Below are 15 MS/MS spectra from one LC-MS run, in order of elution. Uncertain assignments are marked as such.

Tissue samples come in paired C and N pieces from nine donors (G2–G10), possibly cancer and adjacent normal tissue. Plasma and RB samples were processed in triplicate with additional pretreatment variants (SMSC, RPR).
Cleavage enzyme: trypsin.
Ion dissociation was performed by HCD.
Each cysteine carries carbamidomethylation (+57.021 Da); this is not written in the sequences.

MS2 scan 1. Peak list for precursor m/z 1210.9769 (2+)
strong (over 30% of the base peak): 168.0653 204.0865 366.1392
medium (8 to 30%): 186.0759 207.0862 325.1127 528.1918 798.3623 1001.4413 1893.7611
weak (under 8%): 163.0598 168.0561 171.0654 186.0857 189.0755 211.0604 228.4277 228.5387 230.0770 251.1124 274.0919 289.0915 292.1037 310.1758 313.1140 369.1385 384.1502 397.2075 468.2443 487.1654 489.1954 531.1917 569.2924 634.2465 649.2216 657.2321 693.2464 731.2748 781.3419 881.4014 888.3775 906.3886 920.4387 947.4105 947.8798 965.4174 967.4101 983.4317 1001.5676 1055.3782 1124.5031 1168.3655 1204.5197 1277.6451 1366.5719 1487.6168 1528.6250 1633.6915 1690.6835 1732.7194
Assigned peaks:
* 310.18 = y2 +YK
* 397.21 = y3 +S
* 468.24 = y4 +A
* 569.29 = y5 +T
* 230.08 = b2 +ND
* 489.20 = b5 +TAS
* 313.11 = b3-H2O
* 384.15 = b4-H2O
* 634.25 = b6-H2O
* 168.07 = HexNAc-2H2O
* 186.08 = HexNAc-H2O
* 204.09 = HexNAc
* 366.14 = HexHexNAc
* 528.19 = Hex2HexNAc
* 798.36 = Y0
* 1001.44 = Y1
* 1204.52 = Y2
* 1366.57 = Y3
* 1528.63 = Y4
* 1690.68 = Y5
Peptide: NDTASYK carrying about 1623 Da of N-glycan of unsettled composition
Confidence: strong

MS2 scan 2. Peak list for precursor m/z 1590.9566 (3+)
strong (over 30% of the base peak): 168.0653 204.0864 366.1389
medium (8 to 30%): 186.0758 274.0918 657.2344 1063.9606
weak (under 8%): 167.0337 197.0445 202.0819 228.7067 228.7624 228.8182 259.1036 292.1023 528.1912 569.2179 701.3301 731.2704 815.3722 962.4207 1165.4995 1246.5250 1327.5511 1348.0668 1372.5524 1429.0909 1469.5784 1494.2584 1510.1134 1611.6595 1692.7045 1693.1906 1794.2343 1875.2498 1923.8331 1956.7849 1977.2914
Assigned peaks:
* 701.33 = y7
* 815.37 = y8 +N
* 202.08 = b2 +NS
* 259.10 = b3 +G
* 1372.55 = y13-NH3
* 168.07 = HexNAc-2H2O
* 186.08 = HexNAc-H2O
* 204.09 = HexNAc
* 274.09 = NeuAc-H2O
* 292.10 = NeuAc
* 366.14 = HexHexNAc
* 528.19 = Hex2HexNAc
* 657.23 = HexHexNAcNeuAc
* 962.42 = Y0++
* 1063.96 = Y1++
* 1165.50 = Y2++
* 1246.53 = Y3++
* 1327.55 = Y4++
* 1923.83 = Y0
Peptide: NSGLYTCQAN[Glycan:HexNAc7Hex7NeuAc1]NSASGHSR
Confidence: strong
Chemical formula: C184H296N36O108S; Precursor error: -0.4 ppm; Backbone bonds with an ion: 4 of 17

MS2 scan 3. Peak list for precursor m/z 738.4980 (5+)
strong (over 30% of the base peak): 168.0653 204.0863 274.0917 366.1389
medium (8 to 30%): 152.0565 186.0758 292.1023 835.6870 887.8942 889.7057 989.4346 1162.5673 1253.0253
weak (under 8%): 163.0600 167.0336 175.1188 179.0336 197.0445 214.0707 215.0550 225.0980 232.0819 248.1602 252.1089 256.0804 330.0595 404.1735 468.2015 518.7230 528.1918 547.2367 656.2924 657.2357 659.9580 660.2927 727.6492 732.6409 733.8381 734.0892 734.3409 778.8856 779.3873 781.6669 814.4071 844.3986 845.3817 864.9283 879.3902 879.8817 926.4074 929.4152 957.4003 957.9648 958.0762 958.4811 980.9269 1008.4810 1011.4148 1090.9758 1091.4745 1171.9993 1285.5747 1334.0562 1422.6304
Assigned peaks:
* 175.12 = y1 +R
* 656.29 = y5
* 1285.57 = y11
* 1422.63 = y12 +H
* 252.11 = b2 +NH
* 547.24 = b5 +THG
* 168.07 = HexNAc-2H2O
* 186.08 = HexNAc-H2O
* 204.09 = HexNAc
* 274.09 = NeuAc-H2O
* 292.10 = NeuAc
* 366.14 = HexHexNAc
* 528.19 = Hex2HexNAc
* 657.24 = HexHexNAcNeuAc
* 659.96 = Y1+++
* 727.65 = Y2+++
* 781.67 = Y3+++
* 835.69 = Y4+++
* 887.89 = Y0++
* 889.71 = Y5+++
* 989.43 = Y1++
* 1090.98 = Y2++
* 1172.00 = Y3++
* 1253.03 = Y4++
* 1334.06 = Y5++
* 225.10 = int(SH)
* 660.29 = Y1+++ 13C
* 1091.47 = Y2++ 13C
Peptide: N[Glycan:HexNAc4Hex5NeuAc1]HTHGACLVECPSHR
Confidence: strong
Chemical formula: C144H230N32O76S2; Precursor error: -0.6 ppm; Backbone bonds with an ion: 6 of 14

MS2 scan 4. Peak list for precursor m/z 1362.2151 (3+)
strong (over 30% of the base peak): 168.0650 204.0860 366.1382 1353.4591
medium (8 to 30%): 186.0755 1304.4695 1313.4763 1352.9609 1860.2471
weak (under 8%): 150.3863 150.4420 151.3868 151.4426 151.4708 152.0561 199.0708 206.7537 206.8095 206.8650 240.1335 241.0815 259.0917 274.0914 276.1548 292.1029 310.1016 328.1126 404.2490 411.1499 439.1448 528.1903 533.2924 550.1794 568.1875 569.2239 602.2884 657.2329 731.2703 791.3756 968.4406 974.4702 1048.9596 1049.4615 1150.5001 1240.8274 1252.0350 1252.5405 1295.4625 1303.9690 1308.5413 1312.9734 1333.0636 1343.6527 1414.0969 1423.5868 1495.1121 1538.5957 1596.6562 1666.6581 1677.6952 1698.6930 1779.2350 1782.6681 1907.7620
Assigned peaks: none
Peptide: unidentified

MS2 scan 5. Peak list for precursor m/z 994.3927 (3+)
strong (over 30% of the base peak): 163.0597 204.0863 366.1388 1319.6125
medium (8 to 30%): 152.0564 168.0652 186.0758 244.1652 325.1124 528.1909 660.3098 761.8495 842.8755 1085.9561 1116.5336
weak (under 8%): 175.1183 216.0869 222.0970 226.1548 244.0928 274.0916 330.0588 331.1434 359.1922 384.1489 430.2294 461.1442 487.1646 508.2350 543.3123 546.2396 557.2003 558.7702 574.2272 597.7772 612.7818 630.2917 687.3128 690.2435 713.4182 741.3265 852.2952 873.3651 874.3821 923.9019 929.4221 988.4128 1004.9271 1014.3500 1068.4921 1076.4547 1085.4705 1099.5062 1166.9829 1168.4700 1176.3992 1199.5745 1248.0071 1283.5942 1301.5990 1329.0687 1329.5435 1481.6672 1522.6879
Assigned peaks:
* 244.17 = y2 +PK
* 359.19 = y3 +D
* 430.23 = y4 +A
* 543.31 = y5 +L
* 713.42 = y7 +GI
* 244.09 = b2 +NE
* 461.14 = b4 +CG
* 574.23 = b5 +I
* 687.31 = b6 +L
* 226.15 = y2-H2O
* 557.20 = b5-NH3
* 741.33 = b7-NH3
* 168.07 = HexNAc-2H2O
* 186.08 = HexNAc-H2O
* 204.09 = HexNAc
* 366.14 = HexHexNAc
* 508.24 = Y2+++
* 528.19 = Hex2HexNAc
* 558.77 = Y0++
* 660.31 = Y1++
* 761.85 = Y2++
* 842.88 = Y3++
* 923.90 = Y4++
* 1004.93 = Y5++
* 1116.53 = Y0
* 1319.61 = Y1
* 1522.69 = Y2
* 331.14 = int(CGI)
Peptide: NECGILADPK with an N-glycan of about 1865 Da, composition not settled
Confidence: strong

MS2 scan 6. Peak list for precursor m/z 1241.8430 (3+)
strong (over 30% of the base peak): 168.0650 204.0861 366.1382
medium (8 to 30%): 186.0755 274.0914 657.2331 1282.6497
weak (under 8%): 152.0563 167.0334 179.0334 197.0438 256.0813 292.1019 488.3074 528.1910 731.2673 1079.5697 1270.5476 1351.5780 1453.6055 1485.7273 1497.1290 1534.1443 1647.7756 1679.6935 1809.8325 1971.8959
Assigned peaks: none
Peptide: not identified

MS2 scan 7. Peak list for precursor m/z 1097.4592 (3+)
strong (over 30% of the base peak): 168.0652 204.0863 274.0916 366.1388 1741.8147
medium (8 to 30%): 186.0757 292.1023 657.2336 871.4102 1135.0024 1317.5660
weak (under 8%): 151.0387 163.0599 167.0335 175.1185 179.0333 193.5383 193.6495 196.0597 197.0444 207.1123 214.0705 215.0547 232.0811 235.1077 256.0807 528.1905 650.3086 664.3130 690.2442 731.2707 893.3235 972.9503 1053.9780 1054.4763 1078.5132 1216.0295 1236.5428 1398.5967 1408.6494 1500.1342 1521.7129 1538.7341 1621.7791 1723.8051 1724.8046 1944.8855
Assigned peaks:
* 175.12 = y1 +R
* 235.11 = b2 +AY
* 664.31 = b6
* 207.11 = a2
* 168.07 = HexNAc-2H2O
* 186.08 = HexNAc-H2O
* 204.09 = HexNAc
* 274.09 = NeuAc-H2O
* 292.10 = NeuAc
* 366.14 = HexHexNAc
* 528.19 = Hex2HexNAc
* 657.23 = HexHexNAcNeuAc
* 871.41 = Y1++
* 972.95 = Y2++
* 1053.98 = Y3++
* 1135.00 = Y4++
* 1216.03 = Y5++
* 1538.73 = Y0
* 1741.81 = Y1
* 1944.89 = Y2
* 1054.48 = Y3++ 13C
Peptide: AYVCGIQNSVSAN[Glycan:HexNAc4Hex4NeuAc1]R
Confidence: strong
Chemical formula: C130H212N26O70S; Precursor error: +0.3 ppm; Backbone bonds with an ion: 3 of 13

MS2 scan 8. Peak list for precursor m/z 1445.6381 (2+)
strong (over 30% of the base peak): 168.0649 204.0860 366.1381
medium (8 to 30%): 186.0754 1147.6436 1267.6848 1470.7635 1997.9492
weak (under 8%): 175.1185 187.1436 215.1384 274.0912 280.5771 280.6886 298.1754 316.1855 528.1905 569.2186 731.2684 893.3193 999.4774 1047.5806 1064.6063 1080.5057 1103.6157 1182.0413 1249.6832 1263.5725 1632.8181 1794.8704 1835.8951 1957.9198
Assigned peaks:
* 175.12 = y1 +R
* 215.14 = b2 +TL
* 316.19 = b3 +T
* 298.18 = b3-H2O
* 187.14 = a2
* 168.06 = HexNAc-2H2O
* 186.08 = HexNAc-H2O
* 204.09 = HexNAc
* 366.14 = HexHexNAc
* 528.19 = Hex2HexNAc
* 1064.61 = Y0
* 1267.68 = Y1
* 1470.76 = Y2
* 1632.82 = Y3
* 1794.87 = Y4
Peptide: TLTLFN[Glycan:HexNAc5Hex5]VTR
Confidence: strong
Chemical formula: C118H196N18O64; Precursor error: -0.7 ppm; Backbone bonds with an ion: 3 of 8

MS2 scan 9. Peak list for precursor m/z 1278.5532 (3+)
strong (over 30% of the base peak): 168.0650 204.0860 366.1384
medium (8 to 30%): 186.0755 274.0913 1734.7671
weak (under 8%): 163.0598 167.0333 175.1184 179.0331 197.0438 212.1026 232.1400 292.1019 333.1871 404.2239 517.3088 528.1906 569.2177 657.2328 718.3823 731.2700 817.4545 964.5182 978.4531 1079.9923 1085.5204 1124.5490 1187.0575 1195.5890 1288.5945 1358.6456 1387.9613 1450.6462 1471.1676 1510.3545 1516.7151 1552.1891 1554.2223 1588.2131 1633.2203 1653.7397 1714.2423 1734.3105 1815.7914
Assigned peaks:
* 175.12 = y1 +R
* 232.14 = y2 +G
* 333.19 = y3 +T
* 404.22 = y4 +A
* 517.31 = y5 +L
* 718.38 = y7 +SN
* 817.45 = y8 +V
* 964.52 = y9 +F
* 1124.55 = y10 +C
* 1195.59 = y11 +A
* 1358.65 = y12 +Y
* 1516.72 = y14 +GT
* 978.45 = y18++
* 1653.74 = b15
* 168.07 = HexNAc-2H2O
* 186.08 = HexNAc-H2O
* 204.09 = HexNAc
* 366.14 = HexHexNAc
* 528.19 = Hex2HexNAc
* 1085.52 = Y0++
* 1187.06 = Y1++
* 1288.59 = Y2++
* 1450.65 = Y4++
* 212.10 = int(PN)
Peptide: ITPNNNGTYACFVSNLATGR with an N-glycan of about 1664 Da, composition not settled
Confidence: strong

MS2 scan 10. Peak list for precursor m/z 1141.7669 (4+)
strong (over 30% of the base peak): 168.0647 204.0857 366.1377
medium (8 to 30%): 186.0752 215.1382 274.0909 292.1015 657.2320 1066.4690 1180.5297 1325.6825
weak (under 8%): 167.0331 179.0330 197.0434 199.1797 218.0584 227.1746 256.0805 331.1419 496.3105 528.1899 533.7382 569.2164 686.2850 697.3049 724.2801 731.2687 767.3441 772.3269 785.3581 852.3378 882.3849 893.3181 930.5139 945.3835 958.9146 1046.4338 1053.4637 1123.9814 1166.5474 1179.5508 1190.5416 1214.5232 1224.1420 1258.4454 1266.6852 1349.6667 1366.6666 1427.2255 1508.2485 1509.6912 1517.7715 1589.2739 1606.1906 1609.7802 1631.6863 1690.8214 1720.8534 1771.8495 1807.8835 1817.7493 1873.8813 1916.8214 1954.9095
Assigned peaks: none
Peptide: no peptide assigned

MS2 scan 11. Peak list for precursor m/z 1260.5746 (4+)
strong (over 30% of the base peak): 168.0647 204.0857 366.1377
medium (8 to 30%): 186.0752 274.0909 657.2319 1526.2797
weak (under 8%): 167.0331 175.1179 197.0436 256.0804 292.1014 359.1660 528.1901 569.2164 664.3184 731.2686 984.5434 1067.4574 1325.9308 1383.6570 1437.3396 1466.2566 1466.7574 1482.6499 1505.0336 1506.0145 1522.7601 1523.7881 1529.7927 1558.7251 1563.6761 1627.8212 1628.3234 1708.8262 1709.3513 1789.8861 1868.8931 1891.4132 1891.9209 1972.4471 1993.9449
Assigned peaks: none
Peptide: unknown

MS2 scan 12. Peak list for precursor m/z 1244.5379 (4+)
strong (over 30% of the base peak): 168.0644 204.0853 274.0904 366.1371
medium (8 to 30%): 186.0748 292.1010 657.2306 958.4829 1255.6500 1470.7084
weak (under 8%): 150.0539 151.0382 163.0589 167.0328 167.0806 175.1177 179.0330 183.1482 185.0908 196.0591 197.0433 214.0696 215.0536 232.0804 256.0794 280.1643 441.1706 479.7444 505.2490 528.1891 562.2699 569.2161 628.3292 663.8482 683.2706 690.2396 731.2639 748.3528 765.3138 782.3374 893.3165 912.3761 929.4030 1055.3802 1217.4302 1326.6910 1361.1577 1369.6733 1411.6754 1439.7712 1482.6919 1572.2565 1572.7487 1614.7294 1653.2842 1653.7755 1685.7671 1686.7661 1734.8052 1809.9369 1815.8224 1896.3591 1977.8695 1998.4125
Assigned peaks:
* 175.12 = y1 +R
* 505.25 = y4 +GSW
* 562.27 = y5 +G
* 748.35 = y6 +W
* 958.48 = y8 +PI
* 479.74 = y8++
* 1255.65 = y11 +PSI
* 628.33 = y11++
* 1326.69 = y12 +A
* 663.85 = y12++
* 1439.77 = y13 +L
* 683.27 = b6
* 782.34 = b7 +V
* 929.40 = b8 +F
* 1482.69 = b14
* 765.31 = b7-NH3
* 912.38 = b8-NH3
* 168.06 = HexNAc-2H2O
* 186.07 = HexNAc-H2O
* 204.09 = HexNAc
* 274.09 = NeuAc-H2O
* 292.10 = NeuAc
* 366.14 = HexHexNAc
* 528.19 = Hex2HexNAc
* 657.23 = HexHexNAcNeuAc
* 1470.71 = Y1++
* 1572.26 = Y2++
* 1653.28 = Y3++
* 167.08 = int(PS-H2O)
* 185.09 = int(PS)
* 441.17 = int(PNND)
* 1572.75 = Y2++ 13C
* 1653.78 = Y3++ 13C
Peptide: NPNNDQVFPN[Glycan:HexNAc4Hex7NeuAc1]GTLAPSIPIWGGSWR
Confidence: strong
Chemical formula: C209H320N40O99; Precursor error: -0.2 ppm; Backbone bonds with an ion: 11 of 24

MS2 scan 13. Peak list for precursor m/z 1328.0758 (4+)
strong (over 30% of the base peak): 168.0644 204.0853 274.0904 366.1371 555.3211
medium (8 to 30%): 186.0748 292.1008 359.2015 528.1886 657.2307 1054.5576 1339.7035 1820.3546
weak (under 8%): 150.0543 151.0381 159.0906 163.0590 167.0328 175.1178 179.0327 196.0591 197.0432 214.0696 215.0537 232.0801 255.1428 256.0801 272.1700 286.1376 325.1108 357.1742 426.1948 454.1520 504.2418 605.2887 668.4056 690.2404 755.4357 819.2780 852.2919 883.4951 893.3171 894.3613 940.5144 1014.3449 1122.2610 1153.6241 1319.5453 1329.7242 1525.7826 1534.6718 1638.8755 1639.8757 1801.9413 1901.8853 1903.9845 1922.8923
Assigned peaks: none
Peptide: no confident match

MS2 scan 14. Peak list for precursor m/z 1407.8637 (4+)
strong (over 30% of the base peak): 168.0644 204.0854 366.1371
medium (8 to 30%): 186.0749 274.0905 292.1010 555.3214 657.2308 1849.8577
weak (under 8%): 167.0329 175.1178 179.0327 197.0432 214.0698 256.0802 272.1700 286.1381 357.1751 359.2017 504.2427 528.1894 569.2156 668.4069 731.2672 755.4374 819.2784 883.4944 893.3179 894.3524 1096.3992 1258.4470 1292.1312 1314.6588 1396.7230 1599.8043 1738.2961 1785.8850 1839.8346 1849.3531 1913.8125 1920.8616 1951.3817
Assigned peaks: none
Peptide: unidentified

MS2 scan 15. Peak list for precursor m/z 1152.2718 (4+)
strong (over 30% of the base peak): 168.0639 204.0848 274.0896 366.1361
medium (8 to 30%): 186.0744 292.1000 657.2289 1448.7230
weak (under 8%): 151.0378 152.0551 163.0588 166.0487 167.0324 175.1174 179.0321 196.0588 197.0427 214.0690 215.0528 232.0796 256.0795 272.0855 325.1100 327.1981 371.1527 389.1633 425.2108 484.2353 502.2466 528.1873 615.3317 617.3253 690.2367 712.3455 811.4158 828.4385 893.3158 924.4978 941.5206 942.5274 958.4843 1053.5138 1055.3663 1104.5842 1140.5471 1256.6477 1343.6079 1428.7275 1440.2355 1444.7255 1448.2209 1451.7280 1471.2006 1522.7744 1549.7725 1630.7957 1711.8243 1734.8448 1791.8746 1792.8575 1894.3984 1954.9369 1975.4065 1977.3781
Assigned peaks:
* 175.12 = y1 +R
* 425.21 = y3 +SY
* 389.16 = b4
* 502.25 = b5 +I
* 615.33 = b6 +L
* 828.44 = b8 +NV
* 941.52 = b9 +L
* 1104.58 = b10 +Y
* 1444.73 = b14
* 272.09 = b3-H2O
* 371.15 = b4-H2O
* 484.24 = b5-H2O
* 712.35 = b7-NH3
* 811.42 = b8-NH3
* 924.50 = b9-NH3
* 168.06 = HexNAc-2H2O
* 186.07 = HexNAc-H2O
* 204.08 = HexNAc
* 274.09 = NeuAc-H2O
* 292.10 = NeuAc
* 366.14 = HexHexNAc
* 528.19 = Hex2HexNAc
* 657.23 = HexHexNAcNeuAc
* 1448.22 = Y1++
* 1549.77 = Y2++
* 1630.80 = Y3++
* 1711.82 = Y4++
* 327.20 = int(LNV)
* 1448.72 = Y1++ 13C
Peptide: SDSVILNVLYGPDAPTISPLN[Glycan:HexNAc4Hex5NeuAc1]TSYR
Confidence: strong
Chemical formula: C193H309N35O93; Precursor error: +1.2 ppm; Backbone bonds with an ion: 9 of 24